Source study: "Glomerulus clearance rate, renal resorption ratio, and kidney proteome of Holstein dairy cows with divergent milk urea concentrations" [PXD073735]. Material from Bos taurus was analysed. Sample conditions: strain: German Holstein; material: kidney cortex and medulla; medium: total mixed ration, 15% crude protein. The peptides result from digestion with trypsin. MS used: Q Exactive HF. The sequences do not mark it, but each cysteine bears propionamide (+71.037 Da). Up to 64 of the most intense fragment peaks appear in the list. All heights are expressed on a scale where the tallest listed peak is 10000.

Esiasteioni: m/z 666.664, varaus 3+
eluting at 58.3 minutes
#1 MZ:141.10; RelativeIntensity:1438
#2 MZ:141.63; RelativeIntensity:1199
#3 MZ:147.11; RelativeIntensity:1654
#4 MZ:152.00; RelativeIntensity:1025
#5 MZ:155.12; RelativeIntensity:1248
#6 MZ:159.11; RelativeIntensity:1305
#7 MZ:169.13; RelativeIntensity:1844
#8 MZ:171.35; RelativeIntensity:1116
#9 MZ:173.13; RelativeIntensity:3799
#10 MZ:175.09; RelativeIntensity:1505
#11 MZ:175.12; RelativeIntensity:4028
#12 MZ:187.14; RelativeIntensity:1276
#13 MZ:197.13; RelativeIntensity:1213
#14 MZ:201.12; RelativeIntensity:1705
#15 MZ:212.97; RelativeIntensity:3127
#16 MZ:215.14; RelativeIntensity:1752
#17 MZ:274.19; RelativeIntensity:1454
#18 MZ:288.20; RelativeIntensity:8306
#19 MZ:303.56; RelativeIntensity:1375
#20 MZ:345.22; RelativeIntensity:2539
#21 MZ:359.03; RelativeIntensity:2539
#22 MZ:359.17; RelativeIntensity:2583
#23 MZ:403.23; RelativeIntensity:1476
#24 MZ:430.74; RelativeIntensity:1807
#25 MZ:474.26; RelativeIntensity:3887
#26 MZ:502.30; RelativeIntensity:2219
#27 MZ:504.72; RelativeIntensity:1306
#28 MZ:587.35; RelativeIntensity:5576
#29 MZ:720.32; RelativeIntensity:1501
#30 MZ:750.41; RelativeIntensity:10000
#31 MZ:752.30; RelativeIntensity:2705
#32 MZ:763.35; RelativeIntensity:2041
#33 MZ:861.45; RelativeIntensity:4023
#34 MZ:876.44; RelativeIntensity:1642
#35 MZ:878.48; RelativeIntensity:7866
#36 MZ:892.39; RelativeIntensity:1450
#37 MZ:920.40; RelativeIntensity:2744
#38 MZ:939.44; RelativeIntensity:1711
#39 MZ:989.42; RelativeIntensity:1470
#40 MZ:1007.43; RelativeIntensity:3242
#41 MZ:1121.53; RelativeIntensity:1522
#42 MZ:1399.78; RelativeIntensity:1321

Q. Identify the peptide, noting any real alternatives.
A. GAQDM(+15.99)KCVSIQYLEAVR
Est. probability: 0.99

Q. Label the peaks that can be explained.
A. {"173.13": "int SI-CO", "175.12": "y1", "201.12": "int SI", "274.19": "y2", "345.22": "y3", "430.74": "y7-H2O(2+)", "474.26": "y4", "587.35": "y5", "750.41": "y6", "861.45": "y7-NH3", "878.48": "y7", "920.40": "b8", "989.42": "b9-H2O", "1007.43": "b9"}

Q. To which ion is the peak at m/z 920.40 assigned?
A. m/z 920.40 = b8; the first 8 residues (GAQDMKCV), charge 1+.